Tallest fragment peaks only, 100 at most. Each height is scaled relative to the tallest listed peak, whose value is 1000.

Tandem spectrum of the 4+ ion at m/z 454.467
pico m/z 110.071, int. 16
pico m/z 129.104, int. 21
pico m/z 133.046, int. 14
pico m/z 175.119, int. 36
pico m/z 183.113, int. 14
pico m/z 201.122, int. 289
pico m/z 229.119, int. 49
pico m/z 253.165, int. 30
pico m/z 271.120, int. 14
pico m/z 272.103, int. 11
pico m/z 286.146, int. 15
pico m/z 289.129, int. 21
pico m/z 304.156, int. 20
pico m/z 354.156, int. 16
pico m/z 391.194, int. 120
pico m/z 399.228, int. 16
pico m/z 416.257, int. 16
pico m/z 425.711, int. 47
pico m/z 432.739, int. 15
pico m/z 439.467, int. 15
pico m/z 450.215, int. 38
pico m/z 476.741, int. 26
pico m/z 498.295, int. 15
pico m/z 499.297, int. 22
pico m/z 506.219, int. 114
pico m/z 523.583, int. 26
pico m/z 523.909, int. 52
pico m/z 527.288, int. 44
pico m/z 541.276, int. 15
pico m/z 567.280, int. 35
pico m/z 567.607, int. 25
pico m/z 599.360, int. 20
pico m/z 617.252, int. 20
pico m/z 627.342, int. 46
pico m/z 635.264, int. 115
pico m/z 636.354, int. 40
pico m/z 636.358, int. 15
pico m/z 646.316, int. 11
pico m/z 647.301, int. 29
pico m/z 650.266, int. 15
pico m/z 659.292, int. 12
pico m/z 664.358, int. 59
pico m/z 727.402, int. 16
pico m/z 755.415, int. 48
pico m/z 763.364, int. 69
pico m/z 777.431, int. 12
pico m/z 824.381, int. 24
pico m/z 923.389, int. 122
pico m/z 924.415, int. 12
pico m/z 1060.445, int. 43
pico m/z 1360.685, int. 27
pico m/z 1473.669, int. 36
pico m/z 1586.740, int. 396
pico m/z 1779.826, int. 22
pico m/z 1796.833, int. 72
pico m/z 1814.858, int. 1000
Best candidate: DLLREQHC[Carbamidomethyl]KEDSER, near certain
Formula: C72H119N25O28S
Explained intensity: 78%
Precursor neutral mass: 1813.839 Da
Residues the ladder does not order: none
Fragment matches:
- Imm-H, 110.071
- y(1), 175.119
- a(2), 201.122
- b(2), 229.119
- y(2)-H2O, 286.146
- y(2), 304.156
- y(8)+++, 354.156
- y(3), 391.194
- y(13)++++, 425.711
- precursor-NH3++++, 450.215
- b(4), 498.295
- y(4), 506.219
- y(13)+++, 567.280
- y(5)-H2O, 617.252
- b(5), 627.342
- y(5), 635.264
- b(10)-H2O++, 646.316
- y(10)-H2O++, 650.266
- b(6), 755.415
- y(6), 763.364
- y(7), 923.389
- y(8), 1060.445
- y(11), 1473.669
- y(12), 1586.740
- precursor, 1814.858

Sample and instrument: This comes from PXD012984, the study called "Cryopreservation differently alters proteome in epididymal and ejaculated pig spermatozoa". Sampled organism(s): Sus scrofa domesticus. Sperm pellets extracted in urea/thiourea/CHAPS buffer, cleaned by 1D SDS-PAGE, in-gel trypsin digestion; nanoLC C18 180 min gradient on TripleTOF 5600, data-dependent acquisition for the spectral library and SWATH for quantification. Experimental condition: material: spermatozoa. Proteins were subjected to digestion with trypsin. Which instrument? TripleTOF 5600.